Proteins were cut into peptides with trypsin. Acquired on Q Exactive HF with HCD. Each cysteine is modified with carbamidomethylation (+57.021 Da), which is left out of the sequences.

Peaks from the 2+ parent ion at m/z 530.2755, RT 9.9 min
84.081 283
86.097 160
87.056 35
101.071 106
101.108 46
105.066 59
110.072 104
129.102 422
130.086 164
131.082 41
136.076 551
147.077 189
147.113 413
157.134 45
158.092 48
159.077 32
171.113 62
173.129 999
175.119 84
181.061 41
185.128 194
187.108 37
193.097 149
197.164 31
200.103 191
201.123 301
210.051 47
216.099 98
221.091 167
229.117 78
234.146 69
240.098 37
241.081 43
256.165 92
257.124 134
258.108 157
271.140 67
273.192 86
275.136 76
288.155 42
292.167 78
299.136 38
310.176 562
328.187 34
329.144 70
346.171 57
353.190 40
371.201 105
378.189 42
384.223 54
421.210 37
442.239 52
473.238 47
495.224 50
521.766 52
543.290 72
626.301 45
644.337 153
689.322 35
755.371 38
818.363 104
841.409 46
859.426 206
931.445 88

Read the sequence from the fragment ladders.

Precursor (2+) at m/z 530.2755: neutral mass 1058.536 Da.

From a start of water plus a proton (19.018), the y ions read from the C-terminal end:
y1 147.113: +128.095 = K
y2 234.146: +87.033 = S
y3 371.201: +137.055 = H
y4 442.239: +71.038 = A
y5 543.290: +101.051 = T
y6 644.337: +101.047 = T
y8 859.426: +215.089 = maybe N + T, or Q + S; order not shown
The gap from the last y ion to the whole peptide (MH+) is 200.12, which corresponds to maybe L/I + S, or T + V; order not shown

From the N-terminus, the b series, with one proton (1.007) as its origin:
b2 201.123: +200.116 = maybe L/I + S, or T + V; order not shown
b3 288.155: +87.032 = S

Joining the ladders at b 288.155 and y 644.337: 128.06 = Q

These steps get as far as <gap 200.116>SQTTAHSK, leaving the gaps open.

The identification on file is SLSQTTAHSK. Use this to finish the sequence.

Gap 200.116 -> SL (200.116)
Whole peptide: calculated 1058.536 Da, measured 1058.536.

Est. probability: 99%
Peak annotations:
- y1, 147.11
- y2, 234.15
- y3, 371.20
- y4, 442.24
- y5, 543.29
- y6, 644.34
- y8, 859.43
- b2, 201.12
- b3, 288.16
- y1-H2O, 129.10
- y1-NH3, 130.09
- y3-H2O, 353.19
- y7-NH3, 755.37
- y7-NH3++, 378.19
- y8-H2O, 841.41
- y8-H2O++, 421.21
- a2, 173.13
- prec-NH3++, 521.77
- immonium K-NH3, 84.08
- immonium L/I, 86.10
- immonium Q, 101.07
- immonium K, 101.11
- immonium H, 110.07